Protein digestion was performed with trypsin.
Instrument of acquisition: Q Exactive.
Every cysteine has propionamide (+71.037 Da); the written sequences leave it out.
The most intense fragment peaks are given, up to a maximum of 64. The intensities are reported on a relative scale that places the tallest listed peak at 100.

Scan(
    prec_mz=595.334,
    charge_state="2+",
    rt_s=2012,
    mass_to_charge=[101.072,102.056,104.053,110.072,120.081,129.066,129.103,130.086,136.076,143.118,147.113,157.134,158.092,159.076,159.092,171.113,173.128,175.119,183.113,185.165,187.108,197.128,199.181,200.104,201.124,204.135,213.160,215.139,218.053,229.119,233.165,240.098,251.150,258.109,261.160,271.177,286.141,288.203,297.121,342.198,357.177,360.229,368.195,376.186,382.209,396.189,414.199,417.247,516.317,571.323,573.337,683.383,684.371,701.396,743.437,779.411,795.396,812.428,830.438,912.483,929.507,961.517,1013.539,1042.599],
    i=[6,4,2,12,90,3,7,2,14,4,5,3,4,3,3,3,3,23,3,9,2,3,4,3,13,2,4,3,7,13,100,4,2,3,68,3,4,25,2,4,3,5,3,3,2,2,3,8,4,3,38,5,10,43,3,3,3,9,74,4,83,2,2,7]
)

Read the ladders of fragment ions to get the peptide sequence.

From precursor m/z 595.334 and charge 2+, the neutral mass comes to 1188.653 Da.

y ladder (C-terminus first), start = water + proton (19.018):
y1 175.119: +156.101 = R
y2 288.203: +113.084 = L/I
y3 417.247: +129.044 = E
y4 516.317: +99.070 = V
y5 573.337: +57.020 = G
y6 701.396: +128.059 = Q
y7 830.438: +129.042 = E
y8 929.507: +99.069 = V
y9 1042.599: +113.092 = L/I
Taking the last y ion from MH+ leaves 147.06 = F

Reading from the N-terminal end, the b series starts at a proton (1.007):
b2 261.160: +260.153 = possibly F + L/I
b3 360.229: +99.069 = V

Match = FLVEQGVEIR, mass (calc.) = 1188.650 Da. Note that the steps do not separate L from I.

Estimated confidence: secure
Ion assignments: {"imm. Q": 101.072, "imm. E": 102.056, "imm. F": 120.081, "y1-NH3": 158.092, "y1": 175.119, "int(LV-CO)": 185.165, "int(VE-CO)": 201.124, "int(LV)": 213.160, "int(VE)": 229.119, "a2": 233.165, "int(EQ-H2O)": 240.098, "int(EQ)": 258.109, "b2": 261.160, "y2-NH3": 271.177, "int(GVE)": 286.141, "y2": 288.203, "y6-H2O 2+": 342.198, "int(VEQ)": 357.177, "b3": 360.229, "int(VEQG)": 414.199, "y3": 417.247, "y4": 516.317, "y5": 573.337, "y6-H2O": 683.383, "y6-NH3": 684.371, "y6": 701.396, "y7-H2O": 812.428, "y7": 830.438, "y8-NH3": 912.483, "y8": 929.507, "y9": 1042.599}